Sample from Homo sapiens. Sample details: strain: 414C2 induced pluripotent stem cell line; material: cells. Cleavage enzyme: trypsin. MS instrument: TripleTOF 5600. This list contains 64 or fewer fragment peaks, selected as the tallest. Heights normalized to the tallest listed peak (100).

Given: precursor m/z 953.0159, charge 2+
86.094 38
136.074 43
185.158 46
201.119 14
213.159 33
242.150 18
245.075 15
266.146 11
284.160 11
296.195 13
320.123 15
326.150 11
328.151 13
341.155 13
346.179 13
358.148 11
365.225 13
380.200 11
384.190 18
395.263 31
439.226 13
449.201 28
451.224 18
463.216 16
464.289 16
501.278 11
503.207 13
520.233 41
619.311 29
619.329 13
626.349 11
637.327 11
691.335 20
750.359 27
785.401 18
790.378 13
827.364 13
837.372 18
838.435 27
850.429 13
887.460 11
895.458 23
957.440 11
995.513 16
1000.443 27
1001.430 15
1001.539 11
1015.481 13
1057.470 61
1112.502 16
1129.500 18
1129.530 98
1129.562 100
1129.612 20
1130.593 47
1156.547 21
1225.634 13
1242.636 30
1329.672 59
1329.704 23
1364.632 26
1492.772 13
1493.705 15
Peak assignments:
449.201 y_3
790.378 y_6
1129.530 y_9
1242.636 y_10
1329.672 y_11
213.159 b_2
1015.481 y_8-NH3
1112.502 y_9-NH3
887.460 y_15-H2O++
395.263 b_4-H2O
86.094 imm. L/I
136.074 imm. Y
Putative peptide: LVLSYSLPQNVLENC(+57.02)R
Match probability: 90%
PTMs: carbamidomethylation on C15
Mass error: +18.2 ppm
Share of listed intensity explained: 29%
Backbone bonds with an ion: 6 of 15
Protein: Ubiquitin carboxyl-terminal hydrolase 28 (USP28, Q96RU2)
Protein positions: 189-204
Organism: Homo sapiens
Observed mass: 1904.017 Da